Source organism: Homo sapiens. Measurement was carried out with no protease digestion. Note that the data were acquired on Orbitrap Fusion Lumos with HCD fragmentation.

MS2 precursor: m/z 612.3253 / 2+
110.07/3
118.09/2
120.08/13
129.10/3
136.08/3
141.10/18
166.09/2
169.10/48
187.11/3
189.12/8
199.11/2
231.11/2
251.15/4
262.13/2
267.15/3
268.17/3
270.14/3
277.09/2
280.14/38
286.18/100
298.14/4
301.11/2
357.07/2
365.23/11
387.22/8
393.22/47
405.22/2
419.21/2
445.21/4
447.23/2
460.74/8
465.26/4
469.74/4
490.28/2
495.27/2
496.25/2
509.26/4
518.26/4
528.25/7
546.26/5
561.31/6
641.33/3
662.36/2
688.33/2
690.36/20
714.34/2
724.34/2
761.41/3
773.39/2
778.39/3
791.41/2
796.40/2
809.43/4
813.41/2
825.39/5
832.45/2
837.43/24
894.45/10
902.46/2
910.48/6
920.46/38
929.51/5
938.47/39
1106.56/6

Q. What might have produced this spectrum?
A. {"AAHLPAEFTPAV": "high, 99%"}

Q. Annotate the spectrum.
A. 110.07 [imm H], 118.09 [y1], 120.08 [imm F], 141.10 [internal PA-CO], 169.10 [internal PA], 189.12 [y2], 199.11 [internal TP], 251.15 [internal HL], 262.13 [b3-H2O], 268.17 [y3-H2O], 270.14 [internal TPA], 280.14 [b3], 286.18 [y3], 298.14 [internal PAE], 365.23 [a4], 387.22 [y4], 393.22 [b4], 419.21 [b8^2], 445.21 [internal PAEF], 460.74 [b9-H2O^2], 469.74 [b9^2], 490.28 [b5], 509.26 [b10-H2O^2], 518.26 [b10^2], 546.26 [internal PAEFT], 561.31 [b6], 662.36 [a7], 690.36 [b7], 809.43 [a8], 813.41 [y8-H2O], 837.43 [b8], 910.48 [a9], 920.46 [b9-H2O], 938.47 [b9], 1106.56 [b11]

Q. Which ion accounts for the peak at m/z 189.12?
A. m/z 189.12 is due to y2, that is, the last 2 residues (AV), charge 1+.

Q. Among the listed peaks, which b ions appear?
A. b3, b4, b5, b6, b7, b8, b9, b10 and b11.

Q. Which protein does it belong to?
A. Hemoglobin subunit alpha (HBA1, P69905), residues 111 to 122.